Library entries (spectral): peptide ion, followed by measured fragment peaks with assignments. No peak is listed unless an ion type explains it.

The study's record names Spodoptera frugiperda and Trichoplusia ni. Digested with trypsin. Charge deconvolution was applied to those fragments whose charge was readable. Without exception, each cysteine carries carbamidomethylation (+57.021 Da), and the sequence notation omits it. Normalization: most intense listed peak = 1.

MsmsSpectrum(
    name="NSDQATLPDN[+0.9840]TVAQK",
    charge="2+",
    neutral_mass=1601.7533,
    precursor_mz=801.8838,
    ms2=[(129.102, 0.139, "y(1)-H2O+"), (130.086, 0.065, "y(1)-NH3+"), (147.113, 0.160, "y(1)+"), (171.113, 0.048, "int VA"), (174.087, 0.102, "a(2)+"), (184.072, 0.056, "b(2)-H2O+"), (185.056, 0.059, "b(2)-NH3+"), (200.102, 0.101, "int QA"), (201.123, 0.038, "int TV"), (202.082, 0.320, "b(2)+"), (203.065, 0.033, "int SD"), (213.087, 0.046, "int PD"), (217.082, 0.049, "int N[+0.9840]T"), (244.093, 0.117, "int DQ"), (257.161, 0.052, "y(2)-H2O+"), (258.144, 0.083, "y(2)-NH3+"), (275.171, 0.072, "y(2)+"), (294.181, 0.197, "int TLP-H2O"), (299.098, 0.066, "b(3)-H2O+"), (312.191, 0.099, "int TLP"), (317.109, 0.133, "b(3)+"), (331.125, 0.054, "int SDQ"), (346.208, 0.236, "y(3)+"), (402.160, 0.033, "int SDQA"), (427.158, 0.031, "b(4)-H2O+"), (428.141, 0.049, "b(4)-NH3+"), (429.162, 0.076, "int PDN[+0.9840]T"), (445.169, 0.075, "b(4)+"), (445.276, 0.136, "y(4)+"), (498.192, 0.031, "b(5)-H2O+"), (499.180, 0.033, "b(5)-NH3+"), (516.204, 0.080, "b(5)+"), (528.232, 0.058, "int PDN[+0.9840]TV"), (546.324, 0.367, "y(5)+"), (617.258, 0.024, "b(6)+"), (661.351, 0.354, "y(6)+"), (712.327, 0.064, "b(7)-H2O+"), (776.379, 0.052, "y(7)+"), (855.414, 0.124, "y(8)-H2O+"), (873.430, 1.000, "y(8)+"), (986.515, 0.137, "y(9)+"), (1087.562, 0.129, "y(10)+"), (1158.598, 0.075, "y(11)+")]
)
Conf.: very high, 99%

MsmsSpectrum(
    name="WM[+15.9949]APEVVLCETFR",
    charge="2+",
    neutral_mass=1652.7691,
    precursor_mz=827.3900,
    ms2=[(120.081, 0.792, "immonium F"), (158.092, 0.063, "y(1)-NH3+"), (159.091, 0.503, "immonium W"), (175.119, 0.479, "y(1)+"), (326.171, 0.162, "int PEV"), (334.121, 0.498, "b(2)+"), (341.161, 0.154, "b(3)-CH4SO+"), (405.159, 0.118, "b(3)+"), (423.234, 0.075, "y(3)+"), (552.280, 0.056, "y(4)+"), (712.305, 0.162, "y(5)+"), (825.389, 0.241, "y(6)+"), (924.460, 0.279, "y(7)+"), (1023.529, 0.211, "y(8)+"), (1152.568, 0.108, "y(9)+"), (1249.623, 1.000, "y(10)+"), (1320.660, 0.627, "y(11)+")]
)
Conf.: high, 90%
Runners-up: W[+15.9949]MAPEVVLCETFR (very low, 5%)

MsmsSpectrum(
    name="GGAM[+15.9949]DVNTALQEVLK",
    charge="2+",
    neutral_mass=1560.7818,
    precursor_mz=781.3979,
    ms2=[(115.050, 0.043, "b(2)+"), (129.102, 0.293, "y(1)-H2O+"), (130.086, 0.240, "y(1)-NH3+"), (147.113, 0.503, "y(1)+"), (158.092, 0.050, "a(3)+"), (186.087, 0.944, "b(3)+"), (198.087, 0.041, "int NT-H2O"), (201.123, 0.076, "int EV-CO"), (214.118, 0.040, "int VN"), (216.098, 0.165, "int NT"), (219.080, 0.146, "int AM[+15.9949]"), (229.117, 0.083, "int EV"), (242.150, 0.139, "int LQ"), (242.186, 0.070, "y(2)-H2O+"), (258.108, 0.187, "int QE"), (260.197, 0.454, "y(2)+"), (263.069, 0.512, "int M[+15.9949]D"), (269.124, 0.135, "b(4)-CH4SO+"), (276.101, 0.074, "int GAM[+15.9949]"), (287.135, 0.160, "int NTA"), (329.145, 0.054, "int DVN"), (333.122, 0.357, "b(4)+"), (334.104, 0.273, "int AM[+15.9949]D"), (357.177, 0.182, "int QEV"), (359.265, 0.288, "y(3)+"), (362.137, 0.177, "int M[+15.9949]DV"), (371.191, 0.185, "int LQE"), (384.151, 0.305, "b(5)-CH4SO+"), (391.127, 0.099, "int GAM[+15.9949]D"), (430.139, 0.319, "b(5)-H2O+"), (448.148, 0.323, "b(5)+"), (470.259, 0.081, "int LQEV"), (483.220, 0.438, "b(6)-CH4SO+"), (488.308, 0.360, "y(4)+"), (519.224, 0.124, "a(6)+"), (529.204, 0.108, "b(6)-H2O+"), (547.217, 0.140, "b(6)+"), (598.357, 0.053, "y(5)-H2O+"), (599.342, 0.160, "y(5)-NH3+"), (616.366, 0.299, "y(5)+"), (729.451, 0.396, "y(6)+"), (800.486, 0.356, "y(7)+"), (901.535, 0.417, "y(8)+"), (997.570, 0.056, "y(9)-H2O+"), (998.555, 0.253, "y(9)-NH3+"), (1015.577, 1.000, "y(9)+"), (1097.619, 0.049, "y(10)-NH3+"), (1114.646, 0.268, "y(10)+"), (1212.651, 0.067, "y(11)-NH3+"), (1229.672, 0.304, "y(11)+")]
)
Conf.: very high, 99%

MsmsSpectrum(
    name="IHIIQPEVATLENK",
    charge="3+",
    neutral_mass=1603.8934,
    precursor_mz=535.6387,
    ms2=[(110.072, 0.461, "immonium H"), (129.103, 0.655, "y(1)-H2O+"), (130.087, 0.284, "y(1)-NH3+"), (131.082, 0.085, "y(2)++"), (147.113, 0.462, "y(1)+"), (223.156, 0.127, "a(2)+"), (244.129, 0.113, "y(2)-NH3+"), (251.151, 1.000, "b(2)+"), (261.156, 0.542, "y(2)+"), (326.172, 0.264, "int PEV"), (355.161, 0.085, "int QPE"), (364.234, 0.957, "b(3)+"), (372.189, 0.291, "y(3)-H2O+"), (390.201, 0.176, "y(3)+"), (477.318, 0.285, "b(4)+"), (492.295, 0.181, "int HIIQ"), (503.282, 0.260, "y(4)+"), (577.383, 0.126, "a(5)+"), (588.351, 0.089, "b(5)-NH3+"), (604.332, 0.210, "y(5)+"), (605.380, 0.732, "b(5)+"), (675.367, 0.427, "y(6)+"), (774.437, 0.246, "y(7)+"), (831.475, 0.137, "b(7)+")]
)
Conf.: very high, 99%